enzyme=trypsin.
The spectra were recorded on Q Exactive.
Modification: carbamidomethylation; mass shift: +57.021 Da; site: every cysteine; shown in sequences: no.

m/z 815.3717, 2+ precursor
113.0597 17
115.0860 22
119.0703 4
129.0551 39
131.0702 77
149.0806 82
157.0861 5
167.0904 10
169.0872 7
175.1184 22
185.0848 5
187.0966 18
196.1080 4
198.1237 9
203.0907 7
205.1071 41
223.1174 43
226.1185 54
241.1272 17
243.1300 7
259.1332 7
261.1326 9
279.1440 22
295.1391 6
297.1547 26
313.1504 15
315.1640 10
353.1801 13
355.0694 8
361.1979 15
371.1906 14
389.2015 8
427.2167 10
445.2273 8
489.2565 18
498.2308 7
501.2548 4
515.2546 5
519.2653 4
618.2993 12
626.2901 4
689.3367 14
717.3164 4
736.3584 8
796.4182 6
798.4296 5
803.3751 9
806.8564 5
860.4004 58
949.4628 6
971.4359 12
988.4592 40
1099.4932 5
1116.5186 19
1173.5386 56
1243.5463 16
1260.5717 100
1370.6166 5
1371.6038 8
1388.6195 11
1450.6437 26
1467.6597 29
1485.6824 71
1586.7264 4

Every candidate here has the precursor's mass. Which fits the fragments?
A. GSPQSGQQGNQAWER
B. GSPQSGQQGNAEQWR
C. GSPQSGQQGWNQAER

B, that is, GSPQSGQQGNAEQWR. Number of matched b and y ions: 10 for A, 13 for B and 9 for C.

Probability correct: 99%
Identified fragments:
  175.1184 y(1)
  361.1979 y(2)
  489.2565 y(3)
  618.2993 y(4)
  689.3367 y(5)
  803.3751 y(6)
  860.4004 y(7)
  988.4592 y(8)
  1116.5186 y(9)
  1173.5386 y(10)
  1260.5717 y(11)
  1388.6195 y(12)
  1485.6824 y(13)
  971.4359 y(8)-NH3
  1099.4932 y(9)-NH3
  1243.5463 y(11)-NH3
  1370.6166 y(12)-H2O
  1371.6038 y(12)-NH3
  1467.6597 y(13)-H2O
  806.8564 parent-NH3^2
  198.1237 internal PQ-CO
  226.1185 internal PQ
  295.1391 internal SPQ-H2O
  313.1504 internal SPQ
  498.2308 internal PQSGQ
  626.2901 internal PQSGQQ